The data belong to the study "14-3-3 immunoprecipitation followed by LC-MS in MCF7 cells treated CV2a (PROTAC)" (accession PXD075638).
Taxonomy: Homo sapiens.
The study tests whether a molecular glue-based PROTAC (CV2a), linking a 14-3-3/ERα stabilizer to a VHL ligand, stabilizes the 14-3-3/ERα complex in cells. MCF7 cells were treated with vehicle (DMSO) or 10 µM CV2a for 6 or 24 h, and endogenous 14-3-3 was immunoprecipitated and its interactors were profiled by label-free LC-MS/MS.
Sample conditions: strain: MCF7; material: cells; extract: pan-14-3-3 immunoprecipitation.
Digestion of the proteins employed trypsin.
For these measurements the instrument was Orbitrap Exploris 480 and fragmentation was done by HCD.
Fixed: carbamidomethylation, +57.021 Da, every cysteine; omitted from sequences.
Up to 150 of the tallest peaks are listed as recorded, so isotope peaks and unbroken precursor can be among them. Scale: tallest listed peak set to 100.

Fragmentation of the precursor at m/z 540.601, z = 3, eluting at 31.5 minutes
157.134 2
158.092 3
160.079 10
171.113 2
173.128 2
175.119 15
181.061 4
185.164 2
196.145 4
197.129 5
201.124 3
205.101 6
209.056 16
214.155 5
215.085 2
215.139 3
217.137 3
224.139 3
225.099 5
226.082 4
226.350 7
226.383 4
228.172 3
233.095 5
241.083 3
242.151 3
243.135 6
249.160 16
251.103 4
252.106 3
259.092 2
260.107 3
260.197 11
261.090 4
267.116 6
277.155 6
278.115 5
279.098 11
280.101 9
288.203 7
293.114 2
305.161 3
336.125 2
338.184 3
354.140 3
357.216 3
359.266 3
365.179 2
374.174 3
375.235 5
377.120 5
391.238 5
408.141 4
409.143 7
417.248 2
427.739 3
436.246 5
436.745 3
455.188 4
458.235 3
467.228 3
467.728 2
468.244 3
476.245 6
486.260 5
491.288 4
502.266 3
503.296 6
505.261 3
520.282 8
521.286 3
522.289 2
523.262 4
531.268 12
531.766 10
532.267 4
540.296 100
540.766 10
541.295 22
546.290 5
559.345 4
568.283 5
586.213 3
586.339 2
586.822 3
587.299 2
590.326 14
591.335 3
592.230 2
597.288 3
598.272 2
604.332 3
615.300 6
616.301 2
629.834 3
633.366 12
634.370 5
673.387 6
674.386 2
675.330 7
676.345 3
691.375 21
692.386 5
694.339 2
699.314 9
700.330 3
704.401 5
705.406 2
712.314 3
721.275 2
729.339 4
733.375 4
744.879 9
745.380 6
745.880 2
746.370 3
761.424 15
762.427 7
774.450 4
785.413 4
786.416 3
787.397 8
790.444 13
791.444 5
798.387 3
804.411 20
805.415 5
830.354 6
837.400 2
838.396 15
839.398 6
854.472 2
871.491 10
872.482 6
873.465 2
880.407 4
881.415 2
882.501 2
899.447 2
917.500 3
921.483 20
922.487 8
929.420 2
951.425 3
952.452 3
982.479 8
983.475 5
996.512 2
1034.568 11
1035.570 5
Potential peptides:
1. MTESHLMVTSQSLR 99%
Chemical formula: C66H114N20O23S2
Share of listed intensity explained: 22%
Protein match: DCC-interacting protein 13-beta (APPL2, Q8NEU8)
Location: 532-545
Taxon: Homo sapiens
Stretches of unproven order: S4-H5
Marked peaks:
- 175.119: y1
- 288.203: y2
- 375.235: y3
- 503.296: y4
- 590.326: y5
- 691.375: y6
- 790.444: y7
- 921.483: y8
- 1034.568: y9
- 629.834: y11²⁺
- 744.879: y13²⁺
- 233.095: b2
- 699.314: b6
- 830.354: b7
- 929.420: b8
- 158.092: y1-NH3
- 215.085: b2-H2O
- 205.101: a2
- 338.184: internal-SHL
- 354.140: internal-ESH
- 455.188: internal-TESH
- 467.228: internal-ESHL
- 591.335: y5 isotope
- 745.380: y13²⁺ isotope
- 745.880: y13²⁺ 2nd isotope
- 791.444: y7 isotope
- 922.487: y8 isotope
- 1035.570: y9 isotope
Probable co-eluting peptide: KVEEENQGALEMIK [z=3] - b2 228.172, y2 260.197, b3 357.216, y3 391.238, b4 486.260, y4 520.282, b5 615.300, y5 633.366, y6 704.401, b6 729.339, y7 761.424